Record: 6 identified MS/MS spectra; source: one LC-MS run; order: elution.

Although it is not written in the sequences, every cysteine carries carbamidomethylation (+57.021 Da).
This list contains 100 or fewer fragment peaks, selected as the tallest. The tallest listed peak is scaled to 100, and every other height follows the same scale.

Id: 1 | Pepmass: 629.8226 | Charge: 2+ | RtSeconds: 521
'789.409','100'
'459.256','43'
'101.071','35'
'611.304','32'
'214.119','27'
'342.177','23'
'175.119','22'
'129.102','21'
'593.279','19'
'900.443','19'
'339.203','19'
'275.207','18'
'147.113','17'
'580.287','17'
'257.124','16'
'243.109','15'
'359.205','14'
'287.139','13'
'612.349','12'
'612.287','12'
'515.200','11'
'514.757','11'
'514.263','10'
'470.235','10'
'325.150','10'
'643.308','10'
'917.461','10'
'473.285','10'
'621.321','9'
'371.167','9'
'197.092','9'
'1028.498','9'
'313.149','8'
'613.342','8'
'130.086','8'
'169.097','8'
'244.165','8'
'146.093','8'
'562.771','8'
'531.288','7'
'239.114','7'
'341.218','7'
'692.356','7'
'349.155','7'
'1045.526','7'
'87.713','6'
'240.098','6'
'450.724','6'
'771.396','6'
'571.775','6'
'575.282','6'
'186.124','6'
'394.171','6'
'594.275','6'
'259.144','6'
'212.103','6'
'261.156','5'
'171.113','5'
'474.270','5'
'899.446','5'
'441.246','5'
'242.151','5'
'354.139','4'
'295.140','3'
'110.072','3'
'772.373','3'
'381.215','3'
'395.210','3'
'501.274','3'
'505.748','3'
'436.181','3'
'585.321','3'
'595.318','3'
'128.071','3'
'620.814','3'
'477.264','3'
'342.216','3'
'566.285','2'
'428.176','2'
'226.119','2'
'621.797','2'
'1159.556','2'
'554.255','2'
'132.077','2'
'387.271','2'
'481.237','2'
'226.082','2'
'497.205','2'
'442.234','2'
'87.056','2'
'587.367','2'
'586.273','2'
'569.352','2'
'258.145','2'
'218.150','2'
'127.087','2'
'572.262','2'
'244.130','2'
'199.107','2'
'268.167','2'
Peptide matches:
  VNQQPNTSDKK (99%)
Explained peaks:
ion	m/z
N immonium	87.056
Q immonium	101.071
y1-18	129.102
y1-17	130.086
y1	147.113
a2	186.124
b2-17	197.092
int(PN)	212.103
b2	214.119
int(QP)	226.119
int(NQ)	243.109
int(DK)	244.130
int(QQ)	257.124
y2	275.207
int(PNT-18)	295.140
int(PNT)	313.149
b3-17	325.150
b3	342.177
int(NQQ)	371.167
y7^2+	395.210
y8-17^2+	450.724
y4-18	459.256
b4	470.235
y4	477.264
y9-18^2+	514.263
y9-17^2+	514.757
y10-17^2+	571.775
y10^2+	580.287
precursor-18^2+	620.814
int(PNTSDK)	643.308
y6	692.356
y7-18	771.396
y7	789.409
y8-17	900.443
y8	917.461
y9-17	1028.498
y9	1045.526

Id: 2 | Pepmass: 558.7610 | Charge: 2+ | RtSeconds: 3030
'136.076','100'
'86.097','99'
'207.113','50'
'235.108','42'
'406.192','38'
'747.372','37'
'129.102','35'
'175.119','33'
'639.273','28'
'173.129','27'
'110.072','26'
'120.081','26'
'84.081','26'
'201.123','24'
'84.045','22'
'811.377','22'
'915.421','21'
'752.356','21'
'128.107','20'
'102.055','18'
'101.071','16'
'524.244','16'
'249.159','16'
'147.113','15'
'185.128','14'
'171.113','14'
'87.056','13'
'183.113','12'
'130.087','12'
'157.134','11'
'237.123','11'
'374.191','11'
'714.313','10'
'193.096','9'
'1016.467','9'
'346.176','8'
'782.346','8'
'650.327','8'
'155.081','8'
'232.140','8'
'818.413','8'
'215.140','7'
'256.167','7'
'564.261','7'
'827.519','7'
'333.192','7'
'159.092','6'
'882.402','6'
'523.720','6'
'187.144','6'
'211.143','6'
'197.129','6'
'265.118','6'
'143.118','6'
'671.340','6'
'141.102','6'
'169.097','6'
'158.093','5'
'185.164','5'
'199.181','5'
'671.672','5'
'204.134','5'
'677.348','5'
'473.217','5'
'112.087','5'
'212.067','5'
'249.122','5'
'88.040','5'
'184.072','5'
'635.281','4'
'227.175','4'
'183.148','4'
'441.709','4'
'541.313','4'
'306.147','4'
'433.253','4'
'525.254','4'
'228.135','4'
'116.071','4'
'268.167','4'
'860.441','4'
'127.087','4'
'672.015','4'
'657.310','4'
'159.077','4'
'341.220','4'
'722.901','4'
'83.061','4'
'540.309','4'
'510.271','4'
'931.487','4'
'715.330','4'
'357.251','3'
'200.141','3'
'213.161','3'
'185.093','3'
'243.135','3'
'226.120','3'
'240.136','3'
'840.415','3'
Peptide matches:
  SFAPGM[Oxidation]STFR (99%)
Explained peaks:
ion	m/z
R-17 immonium	112.087
F immonium	120.081
y1-17	158.093
y1	175.119
a2	207.113
int(APG)	226.120
b2	235.108
b3	306.147
y7-64^2+	374.191
y7^2+	406.192
y8^2+	441.709
y4	510.271
y6-64	650.327
y5	657.310
y6	714.313
y7	811.377
y8-64	818.413
y8	882.402
Probable co-eluting peptide: VTYIDYEGR/2 at m/z 558.27, with b2 201.123, y2 232.140, y4 524.244, y5 639.273, y6 752.356, y7 915.421, y8 1016.467

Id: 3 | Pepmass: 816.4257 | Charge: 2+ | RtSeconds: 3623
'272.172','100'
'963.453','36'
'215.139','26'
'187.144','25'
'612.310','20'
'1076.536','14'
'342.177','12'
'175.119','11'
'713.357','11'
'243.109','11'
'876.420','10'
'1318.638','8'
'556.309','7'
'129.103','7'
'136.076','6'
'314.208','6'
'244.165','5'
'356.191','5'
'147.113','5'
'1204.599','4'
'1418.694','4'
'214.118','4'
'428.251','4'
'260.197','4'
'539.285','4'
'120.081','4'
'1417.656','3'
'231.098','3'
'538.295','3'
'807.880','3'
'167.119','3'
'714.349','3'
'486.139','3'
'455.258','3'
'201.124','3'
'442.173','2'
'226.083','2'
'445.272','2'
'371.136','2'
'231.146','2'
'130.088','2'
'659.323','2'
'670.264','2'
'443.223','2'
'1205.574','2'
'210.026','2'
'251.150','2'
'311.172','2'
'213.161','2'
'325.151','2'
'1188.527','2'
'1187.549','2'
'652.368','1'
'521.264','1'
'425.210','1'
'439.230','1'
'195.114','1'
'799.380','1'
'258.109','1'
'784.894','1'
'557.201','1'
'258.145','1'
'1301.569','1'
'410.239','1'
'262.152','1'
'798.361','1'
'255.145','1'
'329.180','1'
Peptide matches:
  TIVNQISYTPQDPR (99%)
Explained peaks:
ion	m/z
Y immonium	136.076
y1	175.119
a2	187.144
int(IS)	201.124
int(IV)	213.161
int(VN)	214.118
b2	215.139
int(NQ)	243.109
y2-17	255.145
y2	272.172
int(QIS-18)	311.172
b3	314.208
int(QIS)	329.180
int(VNQ)	342.177
int(NQI)	356.191
b4-18	410.239
b4	428.251
int(NQIS)	443.223
int(IVNQ)	455.258
b5-18	538.295
b5-17	539.285
b5	556.309
y5	612.310
b6-17	652.368
y6	713.357
y7	876.420
y8	963.453
y9	1076.536
y10	1204.599
y11	1318.638

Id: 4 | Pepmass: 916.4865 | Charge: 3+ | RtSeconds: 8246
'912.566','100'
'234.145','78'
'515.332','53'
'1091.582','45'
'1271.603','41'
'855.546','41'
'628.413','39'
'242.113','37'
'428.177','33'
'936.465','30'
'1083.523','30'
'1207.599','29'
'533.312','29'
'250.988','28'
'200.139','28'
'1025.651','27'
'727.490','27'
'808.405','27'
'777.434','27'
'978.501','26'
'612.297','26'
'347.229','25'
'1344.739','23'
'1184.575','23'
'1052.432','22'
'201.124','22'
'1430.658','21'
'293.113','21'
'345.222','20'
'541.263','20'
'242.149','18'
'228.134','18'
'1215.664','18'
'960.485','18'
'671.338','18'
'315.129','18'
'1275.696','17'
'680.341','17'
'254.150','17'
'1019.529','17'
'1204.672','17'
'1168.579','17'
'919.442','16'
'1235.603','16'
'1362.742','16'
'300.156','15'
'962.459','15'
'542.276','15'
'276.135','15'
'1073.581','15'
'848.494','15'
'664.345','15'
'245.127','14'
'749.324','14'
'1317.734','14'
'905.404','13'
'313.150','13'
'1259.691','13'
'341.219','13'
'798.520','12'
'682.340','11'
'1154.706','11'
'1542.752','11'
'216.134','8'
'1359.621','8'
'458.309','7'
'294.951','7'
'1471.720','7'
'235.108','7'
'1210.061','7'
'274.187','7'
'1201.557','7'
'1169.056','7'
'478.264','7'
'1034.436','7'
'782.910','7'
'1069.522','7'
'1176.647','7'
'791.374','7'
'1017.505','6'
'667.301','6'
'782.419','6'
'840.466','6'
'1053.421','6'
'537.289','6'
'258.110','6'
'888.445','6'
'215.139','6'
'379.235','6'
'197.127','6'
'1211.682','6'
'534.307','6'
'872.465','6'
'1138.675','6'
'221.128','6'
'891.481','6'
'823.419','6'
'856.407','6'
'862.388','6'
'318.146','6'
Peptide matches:
  VDFSGGWSDTPPLAYELGGAVLGLAVR (90%)
Explained peaks:
ion	m/z
int(LGG)	228.134
int(GLA)	242.149
y2	274.187
int(ELG)	300.156
int(GAVL)	341.219
y3	345.222
int(PPLA)	379.235
y4	458.309
y5	515.332
y6	628.413
int(PPLAYE)	671.338
y7	727.490
b7	749.324
y8	798.520
y17^2+	848.494
y9	855.546
y10	912.566
y11	1025.651
b10-18	1034.436
b10	1052.432
y12	1154.706
y13	1317.734
b13	1359.621
b14	1430.658
Probable co-eluting peptide: KYSVWIGGSILASLSTFQQM[Oxidation]WISK/3 at m/z 916.15, with y2 234.145, y3 347.229, b4 478.264, y4 533.312, b5 664.345, y5 680.341, b6 777.434, y6 808.405, y7 936.465, b9 978.501, y8 1083.523, b10 1091.582, y9 1184.575, b11 1204.672, y10 1271.603, b13 1362.742, y12 1471.720

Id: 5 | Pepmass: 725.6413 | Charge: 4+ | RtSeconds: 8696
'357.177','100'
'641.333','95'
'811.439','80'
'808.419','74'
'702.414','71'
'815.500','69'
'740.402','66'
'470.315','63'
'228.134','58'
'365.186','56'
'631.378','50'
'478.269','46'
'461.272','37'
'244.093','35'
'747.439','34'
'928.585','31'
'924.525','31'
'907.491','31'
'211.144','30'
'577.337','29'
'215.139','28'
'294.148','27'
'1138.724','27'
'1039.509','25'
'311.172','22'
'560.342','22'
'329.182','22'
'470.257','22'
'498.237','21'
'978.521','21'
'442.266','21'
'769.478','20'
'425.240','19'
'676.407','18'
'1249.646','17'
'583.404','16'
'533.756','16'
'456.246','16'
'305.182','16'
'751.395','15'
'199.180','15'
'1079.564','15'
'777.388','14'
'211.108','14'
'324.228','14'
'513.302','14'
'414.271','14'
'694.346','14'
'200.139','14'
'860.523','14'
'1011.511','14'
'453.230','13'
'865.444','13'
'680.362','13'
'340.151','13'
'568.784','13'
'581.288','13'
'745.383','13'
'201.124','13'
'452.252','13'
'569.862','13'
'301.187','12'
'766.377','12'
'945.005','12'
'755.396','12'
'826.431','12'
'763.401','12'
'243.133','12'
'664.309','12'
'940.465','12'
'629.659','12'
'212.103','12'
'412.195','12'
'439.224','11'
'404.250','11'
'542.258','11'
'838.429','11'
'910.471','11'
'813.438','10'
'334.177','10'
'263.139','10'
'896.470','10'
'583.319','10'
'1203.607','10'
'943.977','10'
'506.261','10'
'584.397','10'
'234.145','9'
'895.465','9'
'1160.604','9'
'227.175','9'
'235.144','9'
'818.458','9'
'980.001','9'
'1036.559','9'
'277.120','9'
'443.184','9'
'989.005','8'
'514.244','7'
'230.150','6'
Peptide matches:
  LNEIVDAANAVISHIDQTALAVYIAM[Oxidation]K (99%)
Explained peaks:
ion	m/z
a2	200.139
int(IS)	201.124
b2-17	211.108
int(EI-28)	215.139
b2	228.134
y2-64	230.150
int(VY-28)	235.144
int(EI)	243.133
int(NE)	244.093
int(VY)	263.139
y2-17	277.120
y2	294.148
y3-64	301.187
a3	329.182
int(AVY)	334.177
b3-17	340.151
b3	357.177
y3	365.186
y4-64	414.271
a4	442.266
b4-18	452.252
b4-17	453.230
int(NEIV)	456.246
b4	470.257
y4	478.269
y5-64	577.337
y5	641.333
y6-64	676.407
y6	740.402
y7-64	747.439
b7	755.396
b8-18	808.419
y7	811.439
b8	826.431
b16^2+	838.429
y8-64	860.523
y8-17	907.491
y8	924.525
b9	940.465
b18-18^2+	943.977
b19-17^2+	980.001
b10	1011.511

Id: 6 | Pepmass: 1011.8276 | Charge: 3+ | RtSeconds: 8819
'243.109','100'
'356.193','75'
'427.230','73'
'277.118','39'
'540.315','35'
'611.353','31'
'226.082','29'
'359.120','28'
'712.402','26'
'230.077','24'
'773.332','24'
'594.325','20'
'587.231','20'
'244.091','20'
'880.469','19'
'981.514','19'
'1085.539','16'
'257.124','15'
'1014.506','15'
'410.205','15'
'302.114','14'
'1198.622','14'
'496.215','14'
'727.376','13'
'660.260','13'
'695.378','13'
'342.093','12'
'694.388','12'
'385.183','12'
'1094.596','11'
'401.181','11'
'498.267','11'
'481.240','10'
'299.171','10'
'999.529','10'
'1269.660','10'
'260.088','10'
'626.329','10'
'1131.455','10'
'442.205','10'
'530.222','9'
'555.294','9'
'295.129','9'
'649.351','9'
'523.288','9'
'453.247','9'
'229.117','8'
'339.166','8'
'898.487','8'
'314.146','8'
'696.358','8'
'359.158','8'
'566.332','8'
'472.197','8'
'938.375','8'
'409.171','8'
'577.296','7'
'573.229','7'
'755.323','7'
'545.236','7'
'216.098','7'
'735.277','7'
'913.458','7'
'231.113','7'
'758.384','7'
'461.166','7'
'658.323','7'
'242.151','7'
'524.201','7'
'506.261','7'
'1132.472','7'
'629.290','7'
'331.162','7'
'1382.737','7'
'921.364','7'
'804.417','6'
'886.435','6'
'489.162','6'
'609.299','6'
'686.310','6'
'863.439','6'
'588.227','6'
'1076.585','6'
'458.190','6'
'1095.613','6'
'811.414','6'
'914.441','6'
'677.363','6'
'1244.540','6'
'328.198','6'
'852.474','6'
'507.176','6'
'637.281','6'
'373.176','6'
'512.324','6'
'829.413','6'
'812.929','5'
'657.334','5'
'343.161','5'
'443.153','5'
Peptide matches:
  NQLALATWTIQGAANALSGDVWDIDNEF (90%)
Explained peaks:
ion	m/z
int(NE-28)	216.098
b2-17	226.082
int(DI)	229.117
int(DN)	230.077
int(QL)	242.151
b2	243.109
int(NE)	244.091
int(QGA)	257.124
int(SGD)	260.088
y2-18	277.118
y2	295.129
int(IQG)	299.171
int(WD)	302.114
int(GAAN)	314.146
a3	328.198
b3-17	339.166
int(IDN)	343.161
b3	356.193
int(DNE)	359.120
int(SGDV)	359.158
int(DVW)	401.181
y3	409.171
b4-17	410.205
b4	427.230
int(DIDN)	458.190
y4-17	507.176
b5-17	523.288
y4	524.201
int(WDID)	530.222
b5	540.315
b6-17	594.325
b6	611.353
y5	637.281
b7-18	694.388
b7-17	695.378
b7	712.402
y6-17	735.277
b8-18	880.469
b8	898.487
y7-17	921.364
y7	938.375
b9-18	981.514
b9	999.529
b10-18	1094.596

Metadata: The sample material stems from Homo sapiens. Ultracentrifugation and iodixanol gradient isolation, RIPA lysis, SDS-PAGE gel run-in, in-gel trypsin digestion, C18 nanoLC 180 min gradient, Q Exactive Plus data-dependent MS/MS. The proteins had been digested by trypsin. Fragmentation: HCD; instrument: Q Exactive Plus.